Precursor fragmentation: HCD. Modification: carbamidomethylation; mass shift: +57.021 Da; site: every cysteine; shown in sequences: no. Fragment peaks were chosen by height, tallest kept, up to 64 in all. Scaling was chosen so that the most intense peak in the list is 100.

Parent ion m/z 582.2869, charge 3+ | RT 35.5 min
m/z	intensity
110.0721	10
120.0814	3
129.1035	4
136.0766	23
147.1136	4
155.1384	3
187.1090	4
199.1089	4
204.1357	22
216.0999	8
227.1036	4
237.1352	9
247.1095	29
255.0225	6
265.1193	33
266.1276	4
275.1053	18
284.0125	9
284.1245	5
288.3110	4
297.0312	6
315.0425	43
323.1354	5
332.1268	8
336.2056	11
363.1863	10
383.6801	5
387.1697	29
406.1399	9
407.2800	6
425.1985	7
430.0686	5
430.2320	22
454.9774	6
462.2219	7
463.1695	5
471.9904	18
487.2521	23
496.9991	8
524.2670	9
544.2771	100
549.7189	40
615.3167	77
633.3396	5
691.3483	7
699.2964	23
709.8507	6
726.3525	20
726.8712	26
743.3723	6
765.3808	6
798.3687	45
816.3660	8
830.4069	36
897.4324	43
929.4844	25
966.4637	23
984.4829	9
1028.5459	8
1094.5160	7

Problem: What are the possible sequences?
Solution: EYGMVHVVSQAGGPEGK [0.99]

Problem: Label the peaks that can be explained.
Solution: [(147.1136, "y1"), (204.1357, "y2"), (430.2320, "y4"), (487.2521, "y5"), (544.2771, "y6"), (615.3167, "y7"), (743.3723, "y8"), (830.4069, "y9"), (929.4844, "y10"), (1028.5459, "y11"), (726.8712, "y15^2"), (129.1035, "y1-H2O"), (187.1090, "y2-NH3"), (726.3525, "y8-NH3"), (363.1863, "y8-H2O^2"), (275.1053, "b2-H2O"), (332.1268, "b3-H2O"), (463.1695, "b4-H2O"), (699.2964, "b6-H2O"), (798.3687, "b7-H2O"), (897.4324, "b8-H2O"), (265.1193, "a2"), (199.1089, "PE-CO internal"), (216.0999, "SQ internal"), (227.1036, "PE internal"), (237.1352, "VH internal"), (284.1245, "GPE internal"), (336.2056, "VHV internal"), (425.1985, "GMVH internal"), (110.0721, "imm H"), (136.0766, "imm Y")]

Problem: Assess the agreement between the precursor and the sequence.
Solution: The expected m/z is 582.2823, making the error +7.9 ppm.

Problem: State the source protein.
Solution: Signal peptide peptidase-like 2B (SPPL2B, Q8TCT7), residues 26 to 42.